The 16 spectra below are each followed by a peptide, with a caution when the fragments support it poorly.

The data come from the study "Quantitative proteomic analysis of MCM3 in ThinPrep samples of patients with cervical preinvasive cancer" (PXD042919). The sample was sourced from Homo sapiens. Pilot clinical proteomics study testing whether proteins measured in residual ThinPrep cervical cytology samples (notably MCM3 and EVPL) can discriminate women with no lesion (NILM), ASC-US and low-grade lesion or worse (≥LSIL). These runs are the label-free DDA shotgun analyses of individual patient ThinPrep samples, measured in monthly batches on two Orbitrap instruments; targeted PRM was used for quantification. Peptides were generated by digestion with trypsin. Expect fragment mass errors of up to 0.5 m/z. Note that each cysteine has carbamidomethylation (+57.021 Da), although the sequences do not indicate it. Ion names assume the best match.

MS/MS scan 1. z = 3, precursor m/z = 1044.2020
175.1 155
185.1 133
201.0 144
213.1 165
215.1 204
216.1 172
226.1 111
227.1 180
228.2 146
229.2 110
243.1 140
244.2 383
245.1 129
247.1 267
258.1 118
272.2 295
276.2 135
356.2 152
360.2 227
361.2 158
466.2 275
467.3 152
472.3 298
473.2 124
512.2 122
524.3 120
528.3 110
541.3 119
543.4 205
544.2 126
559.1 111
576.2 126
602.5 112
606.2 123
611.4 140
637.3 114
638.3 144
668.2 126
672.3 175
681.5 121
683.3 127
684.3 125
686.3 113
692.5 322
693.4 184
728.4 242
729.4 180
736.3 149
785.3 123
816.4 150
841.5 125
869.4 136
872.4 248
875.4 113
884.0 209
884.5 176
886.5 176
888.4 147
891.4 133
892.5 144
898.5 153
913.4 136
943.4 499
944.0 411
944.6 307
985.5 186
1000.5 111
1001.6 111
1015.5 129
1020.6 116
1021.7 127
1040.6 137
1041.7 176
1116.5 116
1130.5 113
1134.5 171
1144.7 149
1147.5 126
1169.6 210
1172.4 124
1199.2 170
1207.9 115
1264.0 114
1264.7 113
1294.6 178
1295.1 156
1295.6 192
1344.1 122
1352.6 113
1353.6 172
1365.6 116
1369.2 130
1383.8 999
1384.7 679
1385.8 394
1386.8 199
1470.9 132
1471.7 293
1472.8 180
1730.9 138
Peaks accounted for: no assignments
ID: unidentified

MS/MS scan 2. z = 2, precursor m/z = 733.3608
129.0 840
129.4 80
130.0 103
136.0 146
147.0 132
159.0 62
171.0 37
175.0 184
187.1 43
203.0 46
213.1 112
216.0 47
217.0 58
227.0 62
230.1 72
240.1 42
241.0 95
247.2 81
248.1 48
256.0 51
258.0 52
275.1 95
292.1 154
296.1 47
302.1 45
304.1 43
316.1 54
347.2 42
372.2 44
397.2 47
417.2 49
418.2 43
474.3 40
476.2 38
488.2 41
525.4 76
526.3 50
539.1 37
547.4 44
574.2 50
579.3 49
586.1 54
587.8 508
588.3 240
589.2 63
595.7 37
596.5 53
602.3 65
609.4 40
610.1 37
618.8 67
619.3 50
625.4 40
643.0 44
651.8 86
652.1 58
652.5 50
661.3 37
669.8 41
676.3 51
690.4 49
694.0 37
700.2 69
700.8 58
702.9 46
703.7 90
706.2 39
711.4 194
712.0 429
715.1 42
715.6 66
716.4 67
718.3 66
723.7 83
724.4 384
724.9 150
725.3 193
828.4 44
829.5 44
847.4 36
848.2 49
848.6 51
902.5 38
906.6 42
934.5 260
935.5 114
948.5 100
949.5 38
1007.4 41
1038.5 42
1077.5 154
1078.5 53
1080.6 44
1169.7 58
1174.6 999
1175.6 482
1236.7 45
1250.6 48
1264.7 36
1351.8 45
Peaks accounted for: y1 +R 175.0, y2 +E 304.1, y4 +TA 476.2, y6 +EL 718.3, y7 +E 847.4, y8 +S 934.5, y9 +E(+14.02) 1077.5, y10 +P 1174.6, y10(2+) 587.8, y11(2+) +K 651.8, b2 +YK 292.1, b5 +PE(+14.02)S 619.3, b2-NH3 275.1, b3-NH3 372.2, b5-NH3 602.3, p-H2O(2+) 724.4, y8 iso1 935.5, y9 iso1 1078.5, y10 iso1 1175.6
ID: YKPE(+14.02)SEELTAER - fairly high, 90%

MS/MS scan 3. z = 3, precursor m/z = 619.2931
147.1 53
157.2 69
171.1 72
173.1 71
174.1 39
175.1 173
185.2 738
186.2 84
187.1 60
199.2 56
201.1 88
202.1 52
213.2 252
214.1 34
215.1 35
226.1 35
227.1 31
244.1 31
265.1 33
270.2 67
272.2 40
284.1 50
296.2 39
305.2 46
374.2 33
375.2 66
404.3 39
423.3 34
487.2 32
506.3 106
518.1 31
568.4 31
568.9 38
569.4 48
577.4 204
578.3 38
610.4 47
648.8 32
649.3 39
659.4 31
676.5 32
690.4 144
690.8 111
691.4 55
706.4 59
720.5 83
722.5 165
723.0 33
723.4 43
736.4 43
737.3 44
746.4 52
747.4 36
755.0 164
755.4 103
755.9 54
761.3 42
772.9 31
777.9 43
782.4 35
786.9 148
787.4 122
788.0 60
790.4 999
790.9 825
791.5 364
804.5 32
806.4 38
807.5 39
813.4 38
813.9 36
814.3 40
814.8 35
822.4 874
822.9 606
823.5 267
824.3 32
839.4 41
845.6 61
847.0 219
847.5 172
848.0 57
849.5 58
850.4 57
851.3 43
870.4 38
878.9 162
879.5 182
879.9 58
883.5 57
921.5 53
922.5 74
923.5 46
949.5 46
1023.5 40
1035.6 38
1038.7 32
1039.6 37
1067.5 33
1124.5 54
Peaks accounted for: y1 +R 175.1, y3 +AE 375.2, y4 +M 506.3, y5 +A 577.4, y6 +E(+14.02) 720.5, y7 +Y 883.5, y11(2+) 722.5, y12(2+) +E 786.9, y13(2+) +A 822.4, y14(2+) +L 878.9, b2 +VL 213.2, b3 +A 284.1, b7 845.6, a2 185.2, y5 iso1 578.3
ID: VLAEM(+15.99)REQYE(+14.02)AMAER - fairly high, 90%

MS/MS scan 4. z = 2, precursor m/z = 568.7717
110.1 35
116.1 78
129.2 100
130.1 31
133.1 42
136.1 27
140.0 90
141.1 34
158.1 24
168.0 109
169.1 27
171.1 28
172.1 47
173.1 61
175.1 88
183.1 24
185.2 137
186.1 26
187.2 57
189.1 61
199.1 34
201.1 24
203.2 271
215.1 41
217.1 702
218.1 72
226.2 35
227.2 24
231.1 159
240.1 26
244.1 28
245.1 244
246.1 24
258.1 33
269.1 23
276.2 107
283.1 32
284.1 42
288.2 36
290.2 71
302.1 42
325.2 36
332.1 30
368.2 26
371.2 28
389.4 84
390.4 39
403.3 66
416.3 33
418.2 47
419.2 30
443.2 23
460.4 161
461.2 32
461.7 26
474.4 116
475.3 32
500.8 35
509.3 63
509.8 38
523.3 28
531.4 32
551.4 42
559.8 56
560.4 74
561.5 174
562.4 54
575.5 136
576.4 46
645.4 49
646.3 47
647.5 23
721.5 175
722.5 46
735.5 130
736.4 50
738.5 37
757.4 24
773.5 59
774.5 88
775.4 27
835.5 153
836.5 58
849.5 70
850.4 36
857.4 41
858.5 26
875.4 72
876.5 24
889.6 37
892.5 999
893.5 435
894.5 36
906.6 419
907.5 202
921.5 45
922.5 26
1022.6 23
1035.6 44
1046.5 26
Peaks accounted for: y1 +R 175.1, y2 +T 276.2, y3 +L 389.4, y4 +A 460.4, y5 +T 561.5, y6 +C 721.5, y7 +N 835.5, y8 +G 892.5, y9 +E(+14.02) 1035.6, b2 +TE(+14.02) 245.1, b4 +GN 416.3, a2 217.1, y4 iso1 461.2, y5 iso1 562.4, y6 iso1 722.5, y7 iso1 836.5, y8 iso1 893.5
ID: TE(+14.02)GNCTALTR - fairly high, 85%

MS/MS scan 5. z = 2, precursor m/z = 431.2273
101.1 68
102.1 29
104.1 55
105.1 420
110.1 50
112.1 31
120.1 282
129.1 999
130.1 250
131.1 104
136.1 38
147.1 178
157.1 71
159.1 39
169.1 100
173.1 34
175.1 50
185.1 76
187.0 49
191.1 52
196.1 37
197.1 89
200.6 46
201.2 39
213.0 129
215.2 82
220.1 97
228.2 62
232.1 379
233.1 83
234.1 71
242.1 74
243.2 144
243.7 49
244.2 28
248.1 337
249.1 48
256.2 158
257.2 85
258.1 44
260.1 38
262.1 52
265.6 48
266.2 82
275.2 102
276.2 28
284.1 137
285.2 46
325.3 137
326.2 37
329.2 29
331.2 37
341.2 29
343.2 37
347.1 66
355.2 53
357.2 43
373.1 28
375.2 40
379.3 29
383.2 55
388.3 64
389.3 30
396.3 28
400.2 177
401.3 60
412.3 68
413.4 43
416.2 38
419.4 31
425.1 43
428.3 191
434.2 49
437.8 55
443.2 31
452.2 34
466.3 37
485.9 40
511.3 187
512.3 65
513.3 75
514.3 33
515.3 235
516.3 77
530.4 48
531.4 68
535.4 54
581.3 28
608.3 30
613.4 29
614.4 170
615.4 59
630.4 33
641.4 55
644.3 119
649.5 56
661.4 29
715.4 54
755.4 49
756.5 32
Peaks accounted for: y2 +K(+14.02)A 232.1, y3 +V 331.2, y4 +P 428.3, y5 +S 515.3, y6 +V 614.4, b2 +SC 248.1, b3 +V 347.1, b4 +S 434.2, b6 +PV 630.4, b3-H2O 329.2, b4-H2O 416.2, b5-H2O 513.3, b7-NH3 755.4, a2 220.1, b5-H2O iso1 514.3, y5 iso1 516.3, y6 iso1 615.4
ID: SCVSPVK(+14.02)A - fairly high, 85%

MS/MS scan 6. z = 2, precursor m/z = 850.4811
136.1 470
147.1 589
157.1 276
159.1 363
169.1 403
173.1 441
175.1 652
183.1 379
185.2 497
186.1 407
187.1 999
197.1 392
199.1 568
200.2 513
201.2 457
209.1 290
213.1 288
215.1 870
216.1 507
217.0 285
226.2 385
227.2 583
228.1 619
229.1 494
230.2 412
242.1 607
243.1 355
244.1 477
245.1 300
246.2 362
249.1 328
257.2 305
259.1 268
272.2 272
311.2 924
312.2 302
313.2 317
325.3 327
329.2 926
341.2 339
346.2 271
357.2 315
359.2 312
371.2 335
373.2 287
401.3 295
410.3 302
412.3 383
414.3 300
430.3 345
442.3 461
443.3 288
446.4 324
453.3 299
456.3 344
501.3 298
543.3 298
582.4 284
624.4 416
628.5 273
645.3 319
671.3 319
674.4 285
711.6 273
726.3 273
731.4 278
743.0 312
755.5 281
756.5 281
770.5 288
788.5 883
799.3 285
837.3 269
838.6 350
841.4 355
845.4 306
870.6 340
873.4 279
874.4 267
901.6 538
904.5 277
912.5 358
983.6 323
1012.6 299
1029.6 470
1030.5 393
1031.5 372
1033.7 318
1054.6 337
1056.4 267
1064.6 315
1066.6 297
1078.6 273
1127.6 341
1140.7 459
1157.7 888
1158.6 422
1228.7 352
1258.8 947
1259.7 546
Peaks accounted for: y1 +K 147.1, y2 +V 246.2, y3 +I 359.2, y4 +S 446.4, y6 +QA 645.3, y7 +E(+14.02) 788.5, y8 +L 901.6, y9 +Q 1029.6, y10 +Q 1157.7, y11 +T 1258.8, b2 +IT 215.1, b3 +N 329.2, b4 +L 442.3, b5 +T 543.3, b6 +Q 671.3, b8 +QL 912.5, y6-NH3 628.5, y7-H2O 770.5, y9-NH3 1012.6, b2-H2O 197.1, b3-H2O 311.2, a2 187.1, p-H2O(2+) 841.4, y10 iso1 1158.6, y11 iso1 1259.7
ID: ITNLTQQLE(+14.02)QASIVK - fairly high, 90%

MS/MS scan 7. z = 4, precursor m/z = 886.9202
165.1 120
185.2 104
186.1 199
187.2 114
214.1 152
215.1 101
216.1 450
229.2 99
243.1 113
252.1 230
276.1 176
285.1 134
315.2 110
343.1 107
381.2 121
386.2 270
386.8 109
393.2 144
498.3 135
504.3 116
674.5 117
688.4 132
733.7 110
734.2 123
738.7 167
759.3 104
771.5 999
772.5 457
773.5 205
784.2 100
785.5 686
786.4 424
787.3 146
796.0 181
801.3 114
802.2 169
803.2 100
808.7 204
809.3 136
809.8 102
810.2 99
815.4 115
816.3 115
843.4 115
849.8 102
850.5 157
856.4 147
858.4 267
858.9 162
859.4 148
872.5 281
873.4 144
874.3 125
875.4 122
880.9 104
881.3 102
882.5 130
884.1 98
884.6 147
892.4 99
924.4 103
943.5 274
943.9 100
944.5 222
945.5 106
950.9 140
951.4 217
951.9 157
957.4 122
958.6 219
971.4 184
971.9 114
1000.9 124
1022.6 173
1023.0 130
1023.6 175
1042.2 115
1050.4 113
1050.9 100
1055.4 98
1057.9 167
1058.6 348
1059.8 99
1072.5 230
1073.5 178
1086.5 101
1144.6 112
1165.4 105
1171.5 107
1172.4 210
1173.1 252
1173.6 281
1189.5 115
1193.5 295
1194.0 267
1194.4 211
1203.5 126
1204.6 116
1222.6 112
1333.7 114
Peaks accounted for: no assignments
ID: not identified

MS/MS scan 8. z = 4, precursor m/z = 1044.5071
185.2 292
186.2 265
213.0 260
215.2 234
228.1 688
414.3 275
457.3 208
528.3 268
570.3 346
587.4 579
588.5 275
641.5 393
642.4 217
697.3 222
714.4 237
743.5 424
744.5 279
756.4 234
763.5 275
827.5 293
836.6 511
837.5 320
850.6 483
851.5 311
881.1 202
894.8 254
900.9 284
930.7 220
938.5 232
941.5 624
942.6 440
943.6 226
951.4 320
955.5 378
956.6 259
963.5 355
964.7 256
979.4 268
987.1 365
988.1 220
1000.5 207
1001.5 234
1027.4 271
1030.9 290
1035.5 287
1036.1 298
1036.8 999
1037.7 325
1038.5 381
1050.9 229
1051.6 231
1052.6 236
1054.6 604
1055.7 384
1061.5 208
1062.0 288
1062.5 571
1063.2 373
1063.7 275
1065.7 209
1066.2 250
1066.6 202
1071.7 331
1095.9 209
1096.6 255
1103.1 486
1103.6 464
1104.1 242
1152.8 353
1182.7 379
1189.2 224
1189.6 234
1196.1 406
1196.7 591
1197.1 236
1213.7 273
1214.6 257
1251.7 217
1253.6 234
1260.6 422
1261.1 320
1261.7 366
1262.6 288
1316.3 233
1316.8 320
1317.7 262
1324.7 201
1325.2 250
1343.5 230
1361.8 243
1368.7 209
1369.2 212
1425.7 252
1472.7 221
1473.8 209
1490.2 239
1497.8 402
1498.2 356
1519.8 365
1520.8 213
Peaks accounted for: no assignments
ID: unknown

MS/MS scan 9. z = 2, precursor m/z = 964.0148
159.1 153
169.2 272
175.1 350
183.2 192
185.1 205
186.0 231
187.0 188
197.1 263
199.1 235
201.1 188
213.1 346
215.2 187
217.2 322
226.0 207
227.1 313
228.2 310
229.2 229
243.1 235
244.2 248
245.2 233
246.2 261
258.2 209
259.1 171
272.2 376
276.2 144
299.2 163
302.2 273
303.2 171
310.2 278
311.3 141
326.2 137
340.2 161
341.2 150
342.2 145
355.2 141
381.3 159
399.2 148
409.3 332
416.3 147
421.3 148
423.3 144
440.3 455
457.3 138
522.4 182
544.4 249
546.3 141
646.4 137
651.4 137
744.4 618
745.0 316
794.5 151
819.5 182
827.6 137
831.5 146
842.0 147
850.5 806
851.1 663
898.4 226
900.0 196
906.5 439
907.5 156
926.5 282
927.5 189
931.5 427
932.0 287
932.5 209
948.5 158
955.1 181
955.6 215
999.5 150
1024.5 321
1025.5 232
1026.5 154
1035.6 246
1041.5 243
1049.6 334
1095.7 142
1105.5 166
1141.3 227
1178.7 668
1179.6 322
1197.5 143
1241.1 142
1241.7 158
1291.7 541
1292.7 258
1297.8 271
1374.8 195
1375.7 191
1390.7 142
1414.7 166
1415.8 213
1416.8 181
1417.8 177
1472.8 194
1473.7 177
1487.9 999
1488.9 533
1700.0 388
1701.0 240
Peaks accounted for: y1 +R 175.1, y2 +Q 303.2, y3 +L 416.3, y4 +Q 544.4, y6 +FQ 819.5, y7 +S 906.5, y8 +E(+14.02) 1049.6, y9 +E 1178.7, y10 +L 1291.7, y10(2+) 646.4, y11 +V 1390.7, y12 +P 1487.9, y12(2+) 744.4, y14 +PD 1700.0, y14(2+) 850.5, y15(2+) +V 900.0, b4 440.3, b4-NH3 423.3, p-H2O(2+) 955.1, y7 iso1 907.5, y9 iso1 1179.6, y10 iso1 1292.7, y12 iso1 1488.9, y14 iso1 1701.0
ID: KVPDPVLEE(+14.02)SFQQLQR - low, 45%; or KVPDPVLE(+14.02)ESFQQLQR - low, 40%

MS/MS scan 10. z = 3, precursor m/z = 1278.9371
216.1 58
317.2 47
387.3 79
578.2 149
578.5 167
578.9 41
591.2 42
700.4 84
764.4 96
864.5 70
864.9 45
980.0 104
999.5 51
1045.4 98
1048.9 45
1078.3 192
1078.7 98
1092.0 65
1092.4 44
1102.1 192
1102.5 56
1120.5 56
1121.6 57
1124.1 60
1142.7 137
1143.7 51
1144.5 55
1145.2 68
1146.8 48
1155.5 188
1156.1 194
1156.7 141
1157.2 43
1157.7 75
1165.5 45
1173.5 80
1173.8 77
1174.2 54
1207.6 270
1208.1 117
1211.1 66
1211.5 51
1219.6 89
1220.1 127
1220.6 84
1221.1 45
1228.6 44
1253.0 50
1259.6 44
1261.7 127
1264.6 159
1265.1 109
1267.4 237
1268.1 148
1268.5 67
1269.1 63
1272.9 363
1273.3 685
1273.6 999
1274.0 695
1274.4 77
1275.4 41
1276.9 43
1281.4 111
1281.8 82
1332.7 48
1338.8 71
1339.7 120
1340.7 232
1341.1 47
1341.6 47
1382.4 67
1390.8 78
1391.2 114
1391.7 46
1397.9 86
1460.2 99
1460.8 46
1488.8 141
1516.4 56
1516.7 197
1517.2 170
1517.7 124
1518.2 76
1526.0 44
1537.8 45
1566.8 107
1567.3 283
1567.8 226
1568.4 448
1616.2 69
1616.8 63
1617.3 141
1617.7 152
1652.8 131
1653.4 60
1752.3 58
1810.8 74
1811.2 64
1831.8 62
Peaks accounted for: y13(2+) 700.4, y16(2+) +TVE 864.9, y18(2+) +TE 980.0, y20(2+) +SH 1092.0, y21(2+) +G 1120.5, y22(2+) +A 1156.1, y23(2+) +Q 1220.1, y24(2+) +I 1276.9, y26(2+) +TQ 1391.2, y27(2+) +H 1460.2, y29(2+) +GG 1516.7, y30(2+) +T 1567.3, y31(2+) +V 1616.8, y31(3+) 1078.3, y32(3+) +A 1102.1, y35(3+) +TSQ 1207.6, b2 +SQ 216.1, b3 +T 317.2, b12 1155.5, b12(2+) 578.5, b17 1652.8, b25-H2O(2+) or b25-NH3(2+) 1274.0, b31-NH3(2+) or b31-H2O(2+) 1617.7, p-H2O(3+) 1273.3
ID: SQTSQAVTGGHTQIQAGSHTETVEQDRSQ(+0.98)TVSHGGAR - low, 60%; or SQTSQAVTGGHTQIQAGSHTETVEQ(+0.98)DRSQTVSHGGAR - very low, 30%

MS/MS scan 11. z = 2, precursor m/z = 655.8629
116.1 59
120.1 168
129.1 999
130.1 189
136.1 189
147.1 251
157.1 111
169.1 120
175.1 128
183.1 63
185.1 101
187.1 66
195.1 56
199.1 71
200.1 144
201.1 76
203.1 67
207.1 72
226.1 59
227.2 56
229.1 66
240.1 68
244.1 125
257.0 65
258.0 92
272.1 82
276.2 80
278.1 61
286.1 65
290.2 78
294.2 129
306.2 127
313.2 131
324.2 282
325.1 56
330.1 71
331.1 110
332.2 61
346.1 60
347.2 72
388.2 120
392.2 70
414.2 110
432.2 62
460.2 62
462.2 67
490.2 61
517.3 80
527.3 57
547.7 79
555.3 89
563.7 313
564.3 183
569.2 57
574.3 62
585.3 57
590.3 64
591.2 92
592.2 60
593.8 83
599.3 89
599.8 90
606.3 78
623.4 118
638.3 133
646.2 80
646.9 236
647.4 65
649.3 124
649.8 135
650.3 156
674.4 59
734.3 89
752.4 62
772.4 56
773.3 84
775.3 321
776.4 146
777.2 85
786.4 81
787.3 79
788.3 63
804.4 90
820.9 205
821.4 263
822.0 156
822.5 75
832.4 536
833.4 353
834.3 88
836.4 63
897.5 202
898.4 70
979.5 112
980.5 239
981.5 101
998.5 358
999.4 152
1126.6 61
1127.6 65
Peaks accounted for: y1 +K 147.1, y2 +E 276.2, y4 +TL 490.2, y5 +T 591.2, y6 +E(+14.02) 734.3, y7 +Y 897.5, y8 +T 998.5, y9 +K 1126.6, y9(2+) 563.7, y10(2+) +A 599.3, b2 +LA 185.1, b3 +K 313.2, b4 +T 414.2, b7 +YE(+14.02)T 821.4, y1-H2O 129.1, y5-NH3 574.3, y8-H2O 980.5, b7-NH3 804.4, a2 157.1, p-H2O(2+) 646.9, imm Y 136.1, y7 iso1 898.4, y8 iso1 999.4
ID: LAKTYE(+14.02)TTLEK - fairly high, 90%

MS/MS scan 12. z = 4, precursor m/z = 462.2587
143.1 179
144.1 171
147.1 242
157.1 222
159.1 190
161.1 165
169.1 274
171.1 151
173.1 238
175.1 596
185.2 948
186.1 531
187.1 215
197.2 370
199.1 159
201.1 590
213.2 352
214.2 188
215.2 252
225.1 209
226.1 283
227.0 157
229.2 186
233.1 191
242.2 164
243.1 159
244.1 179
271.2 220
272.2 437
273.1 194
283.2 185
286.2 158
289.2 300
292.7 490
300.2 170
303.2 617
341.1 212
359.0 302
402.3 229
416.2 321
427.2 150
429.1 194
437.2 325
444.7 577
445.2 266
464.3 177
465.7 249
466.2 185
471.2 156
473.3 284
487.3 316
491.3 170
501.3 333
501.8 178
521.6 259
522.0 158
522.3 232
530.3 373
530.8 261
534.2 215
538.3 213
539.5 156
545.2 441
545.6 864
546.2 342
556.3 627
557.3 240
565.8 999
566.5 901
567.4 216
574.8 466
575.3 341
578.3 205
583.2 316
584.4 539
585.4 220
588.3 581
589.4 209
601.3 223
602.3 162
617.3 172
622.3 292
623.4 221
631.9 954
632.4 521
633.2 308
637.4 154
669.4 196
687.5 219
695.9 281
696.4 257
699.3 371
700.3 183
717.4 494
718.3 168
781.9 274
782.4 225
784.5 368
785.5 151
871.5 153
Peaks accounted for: y1 +R 175.1, y8(2+) 501.3, y9(2+) +F 574.8, y10(2+) +N 631.9, y11(2+) +K 695.9, y13(2+) +GD 781.9, y14(3+) +A 545.6, y15(3+) +L 583.2, b2 +VL 213.2, b6 584.4, b6(2+) 292.7, b10(2+) 530.3, b11(2+) +A 565.8, a2 185.2, b6 iso1 585.4
ID: VLAGDKNFITAEELR(+14.02)R - medium, 75%; or VLAGDKNFITAE(+14.02)ELRR - very low, 5%

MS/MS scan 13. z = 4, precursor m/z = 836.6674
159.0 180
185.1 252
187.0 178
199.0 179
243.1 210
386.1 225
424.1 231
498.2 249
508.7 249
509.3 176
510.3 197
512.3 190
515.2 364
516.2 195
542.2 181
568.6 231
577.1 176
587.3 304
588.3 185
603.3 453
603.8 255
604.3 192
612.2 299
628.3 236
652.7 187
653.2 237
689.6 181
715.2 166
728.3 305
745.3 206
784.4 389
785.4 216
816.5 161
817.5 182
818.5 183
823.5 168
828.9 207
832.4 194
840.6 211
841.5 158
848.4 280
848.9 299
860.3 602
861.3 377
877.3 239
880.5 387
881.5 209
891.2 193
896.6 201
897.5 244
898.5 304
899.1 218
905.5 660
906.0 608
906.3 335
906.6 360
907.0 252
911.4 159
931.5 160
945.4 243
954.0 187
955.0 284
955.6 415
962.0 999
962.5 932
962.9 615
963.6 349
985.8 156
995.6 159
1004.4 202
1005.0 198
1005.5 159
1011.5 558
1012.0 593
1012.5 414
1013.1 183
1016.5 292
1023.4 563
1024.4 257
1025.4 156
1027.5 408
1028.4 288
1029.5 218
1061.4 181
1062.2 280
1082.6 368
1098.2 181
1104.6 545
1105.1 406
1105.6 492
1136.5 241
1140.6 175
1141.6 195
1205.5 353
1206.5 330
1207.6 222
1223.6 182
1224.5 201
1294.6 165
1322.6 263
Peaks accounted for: no assignments
ID: no peptide assigned

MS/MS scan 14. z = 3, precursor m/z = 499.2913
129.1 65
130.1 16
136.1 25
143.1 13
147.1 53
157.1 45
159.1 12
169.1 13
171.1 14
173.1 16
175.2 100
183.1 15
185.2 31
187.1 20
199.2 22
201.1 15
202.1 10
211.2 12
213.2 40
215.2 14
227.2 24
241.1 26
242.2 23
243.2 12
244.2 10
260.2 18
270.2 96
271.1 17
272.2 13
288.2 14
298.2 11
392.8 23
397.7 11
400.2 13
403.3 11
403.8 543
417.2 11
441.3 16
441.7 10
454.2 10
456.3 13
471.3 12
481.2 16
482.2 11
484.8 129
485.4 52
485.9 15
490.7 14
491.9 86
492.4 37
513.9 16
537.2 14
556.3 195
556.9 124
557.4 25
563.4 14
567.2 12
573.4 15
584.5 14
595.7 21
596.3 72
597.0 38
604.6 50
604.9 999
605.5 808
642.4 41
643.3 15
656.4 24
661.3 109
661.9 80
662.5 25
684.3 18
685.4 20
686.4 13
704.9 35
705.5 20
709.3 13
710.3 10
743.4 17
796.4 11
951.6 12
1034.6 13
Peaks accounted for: y6 642.4, y9(2+) +GIR 484.8, y10(2+) +E(+14.02) 556.3, y11(3+) +P 403.8, y13(2+) +SL 704.9, a2 147.1, y1 or b2 175.2, b3-H2O or y2-H2O 270.2, y11(2+) or b12(2+) 604.9, y12(2+) or b13(2+) 661.3, y6 iso1 643.3
ID: SSLPE(+14.02)GIRPGTVLR - medium, 70%; or SSLPEGIRPGTVLR(+14.02) - very low, 15%

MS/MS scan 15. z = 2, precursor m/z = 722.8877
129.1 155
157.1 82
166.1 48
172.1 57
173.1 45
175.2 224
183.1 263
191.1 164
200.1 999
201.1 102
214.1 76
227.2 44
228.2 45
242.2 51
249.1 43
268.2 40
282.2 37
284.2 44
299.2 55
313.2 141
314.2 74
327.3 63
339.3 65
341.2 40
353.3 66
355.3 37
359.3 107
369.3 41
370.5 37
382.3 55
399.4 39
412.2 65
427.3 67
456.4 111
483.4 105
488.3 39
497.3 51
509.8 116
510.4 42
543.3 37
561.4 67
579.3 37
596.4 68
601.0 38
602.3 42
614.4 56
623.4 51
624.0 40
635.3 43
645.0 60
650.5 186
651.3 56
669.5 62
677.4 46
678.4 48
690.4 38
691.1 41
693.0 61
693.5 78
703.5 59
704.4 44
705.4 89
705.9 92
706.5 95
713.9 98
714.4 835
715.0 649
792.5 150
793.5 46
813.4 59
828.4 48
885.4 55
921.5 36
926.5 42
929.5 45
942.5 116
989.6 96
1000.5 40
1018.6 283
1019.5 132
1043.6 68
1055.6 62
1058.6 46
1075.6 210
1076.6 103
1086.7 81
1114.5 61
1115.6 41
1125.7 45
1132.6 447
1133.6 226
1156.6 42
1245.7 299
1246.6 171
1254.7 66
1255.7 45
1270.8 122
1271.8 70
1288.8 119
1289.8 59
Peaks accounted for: no assignments
ID: no reliable match

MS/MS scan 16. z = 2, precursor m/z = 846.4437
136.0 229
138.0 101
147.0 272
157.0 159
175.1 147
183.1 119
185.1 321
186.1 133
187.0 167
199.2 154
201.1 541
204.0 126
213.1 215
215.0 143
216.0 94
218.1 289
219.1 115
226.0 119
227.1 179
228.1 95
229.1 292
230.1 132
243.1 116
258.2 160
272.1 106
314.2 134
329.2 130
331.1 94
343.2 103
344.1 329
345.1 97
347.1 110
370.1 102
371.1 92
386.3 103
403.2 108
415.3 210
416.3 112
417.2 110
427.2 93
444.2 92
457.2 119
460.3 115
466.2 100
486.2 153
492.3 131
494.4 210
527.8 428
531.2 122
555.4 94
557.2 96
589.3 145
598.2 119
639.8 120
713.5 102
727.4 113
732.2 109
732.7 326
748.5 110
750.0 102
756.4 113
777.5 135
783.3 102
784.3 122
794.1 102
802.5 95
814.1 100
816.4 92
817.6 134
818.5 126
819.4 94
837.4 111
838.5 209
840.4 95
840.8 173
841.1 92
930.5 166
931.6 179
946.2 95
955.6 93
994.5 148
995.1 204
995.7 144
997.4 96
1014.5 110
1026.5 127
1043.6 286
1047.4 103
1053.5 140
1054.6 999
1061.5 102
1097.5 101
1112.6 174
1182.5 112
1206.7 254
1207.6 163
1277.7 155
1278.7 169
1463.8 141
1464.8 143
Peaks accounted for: no assignments
ID: not identified